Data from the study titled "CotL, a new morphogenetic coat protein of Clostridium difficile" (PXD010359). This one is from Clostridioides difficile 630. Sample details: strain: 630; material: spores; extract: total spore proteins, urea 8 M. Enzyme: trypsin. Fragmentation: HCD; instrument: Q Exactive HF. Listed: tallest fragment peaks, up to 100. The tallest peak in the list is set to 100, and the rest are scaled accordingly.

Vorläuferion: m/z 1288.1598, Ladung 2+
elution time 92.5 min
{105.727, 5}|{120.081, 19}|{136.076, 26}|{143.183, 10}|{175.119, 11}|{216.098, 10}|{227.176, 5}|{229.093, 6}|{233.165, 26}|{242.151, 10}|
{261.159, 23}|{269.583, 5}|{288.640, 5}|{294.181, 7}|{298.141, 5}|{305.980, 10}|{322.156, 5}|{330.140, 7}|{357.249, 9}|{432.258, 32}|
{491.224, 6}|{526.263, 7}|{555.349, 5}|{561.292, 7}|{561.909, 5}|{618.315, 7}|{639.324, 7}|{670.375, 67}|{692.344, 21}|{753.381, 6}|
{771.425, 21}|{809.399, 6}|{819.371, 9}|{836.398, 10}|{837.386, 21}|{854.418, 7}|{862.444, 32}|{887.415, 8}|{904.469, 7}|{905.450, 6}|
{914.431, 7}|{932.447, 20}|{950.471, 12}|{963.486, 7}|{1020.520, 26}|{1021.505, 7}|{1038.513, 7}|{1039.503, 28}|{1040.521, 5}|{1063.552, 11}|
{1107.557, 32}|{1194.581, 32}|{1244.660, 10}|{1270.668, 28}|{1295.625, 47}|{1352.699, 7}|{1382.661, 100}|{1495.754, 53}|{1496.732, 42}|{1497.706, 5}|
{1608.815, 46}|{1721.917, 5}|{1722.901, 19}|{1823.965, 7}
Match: LFYTNNTILLSTSSGTGLMEGSIR (prob. 0.99)
Modifications: none | Calculated mass: 2574.3000 Da | Mass error: +2.0 ppm | Share of listed intensity explained: 60% | Cleavages seen: 16 of 23 | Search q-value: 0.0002 | Neutral mass: 2574.305 Da | Residues whose order the peaks leave open: L1-F2, Y3-N5, N6-T7, G17-L18, G21-I23
Ions assigned: 120.08: immonium F | 136.08: immonium Y | 175.12: y1 | 216.10: int(TN) | 227.18: int(IL) | 229.09: int(NN) | 233.17: a2 | 261.16: b2 | 330.14: int(TNN) | 432.26: y4 | 561.29: y5 | 639.32: b5 | 692.34: y6 | 836.40: b7-18 | 837.39: b7-17 | 854.42: b7 | 862.44: y8 | 950.47: b8-17 | 963.49: y9 | 1020.52: y10 | 1063.55: b9-17 | 1107.56: y11 | 1194.58: y12 | 1295.63: y13 | 1382.66: y14 | 1495.75: y15 | 1608.82: y16 | 1721.92: y17